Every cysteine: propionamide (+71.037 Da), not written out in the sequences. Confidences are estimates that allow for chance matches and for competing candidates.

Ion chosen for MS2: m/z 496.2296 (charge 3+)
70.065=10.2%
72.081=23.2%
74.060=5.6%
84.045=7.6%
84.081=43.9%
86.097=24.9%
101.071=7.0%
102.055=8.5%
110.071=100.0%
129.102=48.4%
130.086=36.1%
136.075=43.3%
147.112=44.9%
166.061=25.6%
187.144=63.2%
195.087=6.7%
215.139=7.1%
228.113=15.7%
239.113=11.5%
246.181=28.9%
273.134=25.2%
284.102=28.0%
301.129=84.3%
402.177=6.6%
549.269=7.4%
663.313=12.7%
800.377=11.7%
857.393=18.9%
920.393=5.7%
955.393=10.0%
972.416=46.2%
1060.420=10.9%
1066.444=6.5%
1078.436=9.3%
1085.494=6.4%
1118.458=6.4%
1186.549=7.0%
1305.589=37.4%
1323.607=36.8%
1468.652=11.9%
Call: YHTIN(+0.98)GHNCEVK (prob. 99%)
Modified residues: deamidation on N5; Formula: C63H95N19O21S; Theoretical neutral mass: 1485.6671 Da; Intensity explained: 86%; Order taken from the database: C9-E10
Assignments:
147.11,y1
74.06,y1^2
246.18,y2
549.27,y4
663.31,y5
800.38,y6
857.39,y7
972.42,y8
1085.49,y9
1186.55,y10
1323.61,y11
301.13,b2
402.18,b3
129.10,y1-H2O
130.09,y1-NH3
955.39,y8-NH3
1305.59,y11-H2O
920.39,b8-H2O
273.13,a2
187.14,TI-CO internal
195.09,GH internal
215.14,TI internal
239.11,HT internal
72.08,immonium V
84.05,immonium E-H2O
84.08,immonium K-NH3
86.10,immonium L/I
102.06,immonium E
110.07,immonium H
136.08,immonium Y

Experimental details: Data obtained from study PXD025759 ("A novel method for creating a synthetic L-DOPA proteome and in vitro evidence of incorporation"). The sample was sourced from Homo sapiens. Experimental condition: strain: SH-SY5Y; material: cell lysate tryptic digest (pooled, untreated cells); treatment: none (unconverted control digest); dose: none. Proteins were digested with trypsin. The measurements were made on Q Exactive.